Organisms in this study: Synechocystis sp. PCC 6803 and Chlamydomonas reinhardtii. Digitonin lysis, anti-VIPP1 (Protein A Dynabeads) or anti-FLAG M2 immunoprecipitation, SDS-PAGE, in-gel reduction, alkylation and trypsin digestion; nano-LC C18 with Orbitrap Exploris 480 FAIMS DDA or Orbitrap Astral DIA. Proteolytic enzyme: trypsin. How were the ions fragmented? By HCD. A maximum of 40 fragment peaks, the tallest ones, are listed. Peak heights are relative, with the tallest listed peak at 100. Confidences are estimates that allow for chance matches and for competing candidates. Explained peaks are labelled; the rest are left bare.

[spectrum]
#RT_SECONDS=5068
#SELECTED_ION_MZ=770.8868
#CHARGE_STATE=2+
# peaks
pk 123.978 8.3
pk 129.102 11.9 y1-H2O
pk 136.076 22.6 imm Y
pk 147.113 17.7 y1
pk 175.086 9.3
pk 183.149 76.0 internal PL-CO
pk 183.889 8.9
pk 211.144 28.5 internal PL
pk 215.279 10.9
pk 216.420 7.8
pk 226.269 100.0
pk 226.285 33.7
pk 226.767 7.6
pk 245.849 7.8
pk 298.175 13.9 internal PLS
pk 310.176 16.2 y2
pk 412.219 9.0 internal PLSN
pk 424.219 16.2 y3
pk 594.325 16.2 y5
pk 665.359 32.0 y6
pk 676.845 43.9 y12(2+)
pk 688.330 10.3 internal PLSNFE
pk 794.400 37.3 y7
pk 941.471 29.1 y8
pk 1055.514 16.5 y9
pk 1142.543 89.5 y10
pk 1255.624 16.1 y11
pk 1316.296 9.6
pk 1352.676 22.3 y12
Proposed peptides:
1) STPLSNFEAGLNYK, probability 99%
Modifications: none
Theoretical neutral mass: 1539.7569 Da
Precursor mass error: +1.4 ppm
Bonds covered: 11 of 13
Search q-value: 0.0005
Species: Chlamydomonas reinhardtii
Termini: one end was not made by the enzyme